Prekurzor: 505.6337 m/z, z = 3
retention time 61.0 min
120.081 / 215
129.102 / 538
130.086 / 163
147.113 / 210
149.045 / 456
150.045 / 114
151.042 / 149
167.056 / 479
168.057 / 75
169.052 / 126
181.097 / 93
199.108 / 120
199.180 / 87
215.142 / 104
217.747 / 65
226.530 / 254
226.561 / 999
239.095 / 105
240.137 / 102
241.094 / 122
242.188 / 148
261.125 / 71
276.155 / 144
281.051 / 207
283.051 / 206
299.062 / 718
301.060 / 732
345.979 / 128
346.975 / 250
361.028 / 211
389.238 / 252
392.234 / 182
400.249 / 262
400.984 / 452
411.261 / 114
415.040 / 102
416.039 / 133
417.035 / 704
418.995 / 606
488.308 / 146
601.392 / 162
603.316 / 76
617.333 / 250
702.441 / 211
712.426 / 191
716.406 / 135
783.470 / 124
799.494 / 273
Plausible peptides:
* LKM(+15.99)LDVPTLVIEK, probability 99%
PTMs: oxidation on M3
Monoisotopic mass: 1513.8790 Da
Intensity explained: 26%
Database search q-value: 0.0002
Ions assigned: 129.102 y1-H2O, 130.086 y1-NH3, 147.113 y1, 242.188 b2, 276.155 y2, 389.238 y3, 400.249 y7++, 411.261 internal-VPTL, 488.308 y4, 601.392 y5, 617.333 b5, 702.441 y6, 716.406 b6, 799.494 y7

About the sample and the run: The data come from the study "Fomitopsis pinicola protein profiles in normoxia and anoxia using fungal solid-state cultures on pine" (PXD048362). organism=Fomitopsis pinicola. The proteins had been digested by trypsin. Spectrometer: Orbitrap Exploris 480.